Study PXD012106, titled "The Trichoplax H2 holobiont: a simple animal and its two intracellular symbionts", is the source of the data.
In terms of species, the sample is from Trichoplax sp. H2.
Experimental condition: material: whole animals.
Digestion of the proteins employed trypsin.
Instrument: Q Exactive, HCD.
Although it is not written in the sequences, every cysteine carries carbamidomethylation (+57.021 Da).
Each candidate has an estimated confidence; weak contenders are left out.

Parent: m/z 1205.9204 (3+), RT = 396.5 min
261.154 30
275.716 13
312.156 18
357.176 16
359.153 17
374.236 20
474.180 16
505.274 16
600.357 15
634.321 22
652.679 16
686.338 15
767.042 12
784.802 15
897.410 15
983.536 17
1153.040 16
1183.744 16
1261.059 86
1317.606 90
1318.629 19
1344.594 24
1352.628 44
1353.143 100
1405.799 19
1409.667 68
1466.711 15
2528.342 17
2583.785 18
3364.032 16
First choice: IVTEQDLLALSEVEQEISCQTSHSNAVEMINK
Posterior probability: 0.60
Alternative assignments: another sequence or form, 0.40
Measured neutral mass: 3614.739 Da
Peak annotations: y24^2 1352.628; y2 261.154; y5 634.321; y3 374.236; int TEQ 359.153; b9 983.536; y4 505.274; int QDL 357.176; int TEQD 474.180; b6 686.338